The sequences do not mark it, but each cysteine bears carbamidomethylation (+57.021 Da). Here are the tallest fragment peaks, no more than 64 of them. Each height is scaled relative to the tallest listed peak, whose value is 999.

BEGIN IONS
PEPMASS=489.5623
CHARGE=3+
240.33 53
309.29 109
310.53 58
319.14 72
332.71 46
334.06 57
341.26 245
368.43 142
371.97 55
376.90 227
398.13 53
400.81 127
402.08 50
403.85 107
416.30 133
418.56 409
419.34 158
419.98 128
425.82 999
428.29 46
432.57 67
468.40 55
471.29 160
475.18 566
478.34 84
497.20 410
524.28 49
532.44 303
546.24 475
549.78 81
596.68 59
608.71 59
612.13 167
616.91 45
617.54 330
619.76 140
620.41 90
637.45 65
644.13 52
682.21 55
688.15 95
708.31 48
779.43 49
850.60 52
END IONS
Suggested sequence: RGS[Phospho]NAAAAAAAAQEK - confident
Precursor mass error: -1.6 ppm; Bond coverage: 7 of 14; Precursor neutral mass: 1465.665 Da; Residues whose order the peaks leave open: R1-A6, Q13-K15
Ions assigned:
475.18  y4
546.24  y5
617.54  y6
309.29  y6 2+
688.15  y7
319.14  b6 2+
708.31  b7
779.43  b8
425.82  b9 2+
497.20  b11 2+
532.44  b12 2+
341.26  b8-H3PO4 2+
376.90  b9-H3PO4 2+
612.13  b14-H3PO4 2+

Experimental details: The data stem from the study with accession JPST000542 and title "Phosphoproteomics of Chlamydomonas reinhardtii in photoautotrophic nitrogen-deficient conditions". The sample: organism: Chlamydomonas reinhardtii; material: cells; medium: photoautotrophic, nitrogen-deficient, air with 5% CO2. Protease: trypsin. Spectra were acquired on LTQ Orbitrap. Fragments were measured at unit resolution, so match them within 0.5 m/z.